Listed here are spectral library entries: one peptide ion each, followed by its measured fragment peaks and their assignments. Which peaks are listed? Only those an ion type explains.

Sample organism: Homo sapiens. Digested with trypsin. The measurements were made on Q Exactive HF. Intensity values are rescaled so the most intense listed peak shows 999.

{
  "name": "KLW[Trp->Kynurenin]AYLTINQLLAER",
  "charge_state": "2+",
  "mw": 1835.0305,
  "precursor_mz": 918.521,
  "mass_to_charge": [136.075, 159.091, 175.118, 224.175, 228.134, 242.149, 262.119, 304.162, 375.199, 414.251, 425.181, 432.259, 488.282, 638.366, 666.365, 779.437, 843.465, 880.490, 956.559, 1057.599, 1170.685, 1333.751, 1404.783, 1577.822, 1594.853, 1707.945],
  "height": [87, 87, 282, 75, 88, 261, 75, 86, 236, 66, 98, 65, 102, 70, 198, 191, 463, 80, 430, 999, 818, 920, 535, 89, 480, 194],
  "label": ["Y immonium", "W immonium", "y(1)", "b(2)-H2O", "IN internal", "QL internal", "W[Trp->Kynurenin]A internal", "y(2)", "y(3)", "b(3)-H2O", "W[Trp->Kynurenin]AY internal", "b(3)", "y(4)", "a(5)", "b(5)", "b(6)", "y(7)", "b(7)", "y(8)", "y(9)", "y(10)", "y(11)", "y(12)", "y(13)-NH3", "y(13)", "y(14)"]
}
P(correct): 90%

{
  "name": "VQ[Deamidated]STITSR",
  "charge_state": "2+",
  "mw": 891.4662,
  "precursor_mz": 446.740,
  "mass_to_charge": [72.082, 74.061, 86.097, 158.092, 175.119, 189.087, 201.124, 211.108, 229.118, 262.151, 316.149, 346.174, 363.199, 476.283, 577.329, 646.349, 664.363, 775.396, 793.400],
  "height": [999, 88, 77, 18, 86, 25, 868, 20, 553, 56, 16, 55, 214, 147, 138, 51, 744, 19, 73],
  "label": ["V immonium", "T immonium", "L/I immonium", "y(1)-NH3", "y(1)", "ST internal", "a(2)", "b(2)-H2O", "b(2)", "y(2)", "b(3)", "y(3)-NH3", "y(3)", "y(4)", "y(5)", "y(6)-H2O", "y(6)", "y(7)-H2O", "y(7)"]
}
P(correct): 99%

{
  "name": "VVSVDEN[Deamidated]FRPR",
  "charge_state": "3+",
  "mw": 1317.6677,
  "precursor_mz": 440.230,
  "mass_to_charge": [102.055, 112.087, 120.081, 159.113, 171.149, 175.119, 187.107, 199.144, 268.166, 272.170, 288.173, 410.207, 467.724, 517.257, 558.307, 560.772, 575.340, 610.309, 917.418, 934.425],
  "height": [38, 40, 180, 320, 953, 206, 141, 240, 37, 118, 385, 101, 117, 65, 33, 999, 78, 207, 131, 39],
  "label": ["E immonium", "R-NH3 immonium", "F immonium", "VS-CO internal", "a(2)", "y(1)", "VS internal", "b(2)", "b(3)-H2O", "y(2)", "y(4)^2", "y(6)^2", "y(7)^2", "y(8)^2", "y(4)-NH3", "y(9)^2", "y(4)", "y(10)^2", "y(7)-NH3", "y(7)"]
}
P(correct): 99%